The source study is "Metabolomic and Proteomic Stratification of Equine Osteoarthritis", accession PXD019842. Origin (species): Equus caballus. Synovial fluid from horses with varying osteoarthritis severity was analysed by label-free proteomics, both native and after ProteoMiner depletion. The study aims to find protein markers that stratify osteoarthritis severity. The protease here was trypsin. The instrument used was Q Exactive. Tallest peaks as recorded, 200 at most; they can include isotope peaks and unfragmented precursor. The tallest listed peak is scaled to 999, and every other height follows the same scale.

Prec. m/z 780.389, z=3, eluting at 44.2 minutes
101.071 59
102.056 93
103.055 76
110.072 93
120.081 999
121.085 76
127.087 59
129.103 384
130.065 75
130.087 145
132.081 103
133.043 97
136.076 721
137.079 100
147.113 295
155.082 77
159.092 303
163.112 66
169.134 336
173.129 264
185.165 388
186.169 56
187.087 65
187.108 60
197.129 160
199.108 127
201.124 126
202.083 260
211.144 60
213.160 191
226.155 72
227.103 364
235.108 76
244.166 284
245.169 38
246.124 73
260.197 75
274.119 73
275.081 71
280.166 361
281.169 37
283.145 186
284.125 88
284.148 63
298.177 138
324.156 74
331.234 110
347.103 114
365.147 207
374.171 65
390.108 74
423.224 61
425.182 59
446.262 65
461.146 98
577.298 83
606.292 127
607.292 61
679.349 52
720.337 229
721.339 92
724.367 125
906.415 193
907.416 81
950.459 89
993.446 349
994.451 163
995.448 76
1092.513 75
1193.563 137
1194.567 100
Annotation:
147.113: y1
260.197: y2
331.234: y3
446.262: y4
606.292: y5
720.337: y6
906.415: y7
993.446: y8
1092.513: y9
1193.563: y10
213.160: b2
577.298: b5
724.367: b6
950.459: b8
129.103: y1-H2O
130.087: y1-NH3
185.165: a2
169.134: internal PV-CO
173.129: internal VT-CO
187.108: internal VS
197.129: internal PV
199.108: internal PE-CO
201.124: internal VT
202.083: internal SN
227.103: internal PE
246.124: internal SW-CO
274.119: internal SW
275.081: internal NC[+57.0215]
280.166: internal PVT-H2O
298.177: internal PVT
324.156: internal PEP
347.103: internal C[+57.0215]DA
365.147: internal SNY
374.171: internal FPE
390.108: internal NC[+57.0215]D
423.224: internal PEPV
425.182: internal NYF
461.146: internal NC[+57.0215]DA
102.056: imm. E
120.081: imm. F
133.043: imm. C(cam)
136.076: imm. Y
159.092: imm. W
121.085: imm. F isotope
137.079: imm. Y isotope
186.169: a2 isotope
281.169: internal PVT-H2O isotope
607.292: y5 isotope
721.339: y6 isotope
907.416: y7 isotope
994.451: y8 isotope
995.448: y8 2nd isotope
1194.567: y10 isotope
Assignment: LVSNYFPEPVTVSWNC[+57.0215]DALK - very high
Modifications: carbamidomethylation on C16 | Molecular formula: C107H159N25O32S | Theoretical neutral mass: 2338.1304 Da | Intensity explained: 85% | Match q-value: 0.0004 | Protein match: Immunoglobulin heavy constant mu (IGHM, H9GZQ9) | Protein positions: 157-176 | Species: Equus caballus | Cleavage: one end was not made by the enzyme | Order not shown by the fragments: L1-V2, S3-Y5, P7-E8, P9-V10